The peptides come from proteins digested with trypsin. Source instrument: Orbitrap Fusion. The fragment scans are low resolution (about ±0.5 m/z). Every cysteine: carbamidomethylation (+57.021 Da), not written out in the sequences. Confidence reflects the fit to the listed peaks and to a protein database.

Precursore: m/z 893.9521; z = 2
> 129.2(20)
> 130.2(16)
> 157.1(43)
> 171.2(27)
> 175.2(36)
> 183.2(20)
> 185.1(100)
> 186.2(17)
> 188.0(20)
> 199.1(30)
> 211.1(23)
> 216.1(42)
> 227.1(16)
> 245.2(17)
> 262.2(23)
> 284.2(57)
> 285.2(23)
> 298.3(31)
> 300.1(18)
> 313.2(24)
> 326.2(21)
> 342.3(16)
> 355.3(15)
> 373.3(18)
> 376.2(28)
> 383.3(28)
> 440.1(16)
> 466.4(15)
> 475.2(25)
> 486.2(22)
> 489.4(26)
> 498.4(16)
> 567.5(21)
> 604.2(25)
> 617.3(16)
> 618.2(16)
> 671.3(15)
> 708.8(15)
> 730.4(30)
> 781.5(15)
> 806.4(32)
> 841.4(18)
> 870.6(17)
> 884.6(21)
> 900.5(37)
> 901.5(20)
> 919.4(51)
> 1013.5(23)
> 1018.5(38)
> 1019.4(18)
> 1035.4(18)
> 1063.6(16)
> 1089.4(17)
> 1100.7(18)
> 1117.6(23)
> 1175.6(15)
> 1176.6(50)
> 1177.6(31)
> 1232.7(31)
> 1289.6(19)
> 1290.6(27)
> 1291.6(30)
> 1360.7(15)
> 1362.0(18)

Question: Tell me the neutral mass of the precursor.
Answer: 1785.890 Da, the result of (m/z minus 1.00728) times 2.

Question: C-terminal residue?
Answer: It is arginine (R).

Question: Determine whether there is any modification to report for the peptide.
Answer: No, there is none to report.

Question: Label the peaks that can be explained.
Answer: {"175.2": "y1", "604.2": "y4", "806.4": "y6", "919.4": "y7", "1018.5": "y8", "1117.6": "y9", "1232.7": "y10", "1360.7": "y12", "185.1": "b2", "298.3": "b3", "466.4": "b5-H2O", "157.1": "a2 or y1-H2O", "1019.4": "y8 isotope"}

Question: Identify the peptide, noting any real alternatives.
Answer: ALLEGADVVISDYHER (99%)

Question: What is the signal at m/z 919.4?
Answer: m/z 919.4 is labelled y7, which refers to the last 7 residues (ISDYHER), charge 1+.

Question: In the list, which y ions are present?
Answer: y1, y4, y6, y7, y8, y9, y10 and y12.

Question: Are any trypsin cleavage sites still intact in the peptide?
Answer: No site was missed.

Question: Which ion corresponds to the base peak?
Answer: At m/z 185.1: b2, corresponding to the first 2 residues (AL), charge 1+.